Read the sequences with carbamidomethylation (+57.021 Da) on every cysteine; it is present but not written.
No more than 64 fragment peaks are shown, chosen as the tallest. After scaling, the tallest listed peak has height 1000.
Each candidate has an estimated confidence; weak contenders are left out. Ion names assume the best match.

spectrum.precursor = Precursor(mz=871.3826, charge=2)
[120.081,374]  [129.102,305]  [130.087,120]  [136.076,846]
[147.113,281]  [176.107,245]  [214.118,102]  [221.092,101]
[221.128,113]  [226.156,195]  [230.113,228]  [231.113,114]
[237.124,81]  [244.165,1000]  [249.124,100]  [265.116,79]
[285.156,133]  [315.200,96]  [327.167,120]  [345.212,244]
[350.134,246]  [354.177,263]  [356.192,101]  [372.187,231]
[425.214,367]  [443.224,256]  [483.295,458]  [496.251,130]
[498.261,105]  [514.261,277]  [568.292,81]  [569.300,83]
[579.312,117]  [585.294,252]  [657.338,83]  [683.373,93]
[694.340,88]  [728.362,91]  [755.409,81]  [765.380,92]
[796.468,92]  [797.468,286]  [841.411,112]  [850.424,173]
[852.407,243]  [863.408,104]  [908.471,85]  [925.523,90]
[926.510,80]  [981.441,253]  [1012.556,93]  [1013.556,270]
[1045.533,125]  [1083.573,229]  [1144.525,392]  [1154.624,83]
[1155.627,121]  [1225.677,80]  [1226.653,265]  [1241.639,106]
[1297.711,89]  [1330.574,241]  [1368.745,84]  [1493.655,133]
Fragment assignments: 147.113 y(1), 244.165 y(2), 345.212 y(3), 579.312 y(5), 694.340 y(6), 765.380 y(7), 852.407 y(8), 981.441 y(9), 1144.525 y(10), 1330.574 y(12), 1493.655 y(13), 249.124 b(2), 129.102 y(1)-18, 130.087 y(1)-17, 226.156 y(2)-18, 231.113 b(2)-18, 221.128 a(2), 350.134 int(YGE), 120.081 imm F, 136.076 imm Y
Potential peptides:
1) FTYGEYESADAYTPK (0.99)
Chemical formula: C80H108N16O28
Monoisotopic mass: 1740.7519 Da
Precursor mass error: -0.7 ppm
Share of listed intensity explained: 45%
Bond coverage: 11 of 14
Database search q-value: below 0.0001
From protein: NACHT domain-containing protein (NEMVEDRAFT_v1g217272, A7STJ6)
Protein positions: 202-216
Protein's organism: Nematostella vectensis

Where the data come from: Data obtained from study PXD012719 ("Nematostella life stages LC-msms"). This one is from Nematostella vectensis. Proteins were subjected to digestion with trypsin. Instrument: Q Exactive (fragmentation by HCD).